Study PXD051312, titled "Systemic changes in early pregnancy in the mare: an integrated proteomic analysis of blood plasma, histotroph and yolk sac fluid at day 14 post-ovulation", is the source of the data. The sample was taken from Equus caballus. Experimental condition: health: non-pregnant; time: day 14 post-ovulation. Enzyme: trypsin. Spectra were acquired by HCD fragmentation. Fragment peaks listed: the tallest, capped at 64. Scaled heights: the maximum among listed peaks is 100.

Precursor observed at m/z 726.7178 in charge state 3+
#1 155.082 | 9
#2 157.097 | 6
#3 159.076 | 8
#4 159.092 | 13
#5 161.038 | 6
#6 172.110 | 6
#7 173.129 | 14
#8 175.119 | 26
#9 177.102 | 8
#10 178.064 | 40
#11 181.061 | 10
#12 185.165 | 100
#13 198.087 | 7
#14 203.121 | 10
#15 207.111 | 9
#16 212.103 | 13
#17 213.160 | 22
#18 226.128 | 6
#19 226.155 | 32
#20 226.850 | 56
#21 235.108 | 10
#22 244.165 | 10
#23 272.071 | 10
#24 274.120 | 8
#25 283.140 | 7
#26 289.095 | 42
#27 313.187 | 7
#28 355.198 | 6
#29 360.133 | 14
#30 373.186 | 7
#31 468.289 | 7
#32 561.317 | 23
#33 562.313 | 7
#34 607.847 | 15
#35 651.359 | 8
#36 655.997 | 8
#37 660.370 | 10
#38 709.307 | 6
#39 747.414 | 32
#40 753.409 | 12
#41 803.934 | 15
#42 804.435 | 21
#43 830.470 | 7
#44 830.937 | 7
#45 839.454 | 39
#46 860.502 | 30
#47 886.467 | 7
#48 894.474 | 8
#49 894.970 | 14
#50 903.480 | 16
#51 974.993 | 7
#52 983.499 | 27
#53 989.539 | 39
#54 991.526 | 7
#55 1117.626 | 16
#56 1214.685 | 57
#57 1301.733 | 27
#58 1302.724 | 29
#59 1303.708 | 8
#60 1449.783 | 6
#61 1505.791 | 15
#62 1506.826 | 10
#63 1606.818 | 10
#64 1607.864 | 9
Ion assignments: 175.119 = y1, 561.317 = y4, 660.370 = y5, 747.414 = y6, 860.502 = y7, 989.539 = y8, 1117.626 = y9, 1214.685 = y10, 607.847 = y10^2+, 1301.733 = y11, 651.359 = y11^2+, 1505.791 = y13, 753.409 = y13^2+, 803.934 = y14^2+, 839.454 = y15^2+, 903.480 = y16^2+, 983.499 = y17^2+, 655.997 = y17^3+, 213.160 = b2, 373.186 = b3, 830.937 = y15-NH3^2+, 894.474 = y16-H2O^2+, 894.970 = y16-NH3^2+, 974.993 = y17-NH3^2+, 185.165 = a2, 159.076 = internal TG, 207.111 = internal FS-CO, 226.155 = internal PK, 235.108 = internal FS, 274.120 = internal SW, 289.095 = internal C(+57.02)Q, 313.187 = internal SPK, 355.198 = internal PKE, 360.133 = internal C(+57.02)QA, 159.092 = imm. W, 804.435 = y14^2+ isotope
Best candidate: LVC(+57.02)QATGFSPKEISVSWLR
P(correct): 0.99
Modified residues: carbamidomethylation on C3
Formula: C98H156N26O28S
Calculated mass: 2177.1303 Da
Error: +0.6 ppm
Explained intensity: 69%
Cleavages seen: 14 of 18
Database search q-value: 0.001
From protein: Ig mu chain C region (IGHM, A0A3Q2H908)
Taxon: Equus caballus
Stretches of unproven order: L1-V2, G7-F8, S16-L18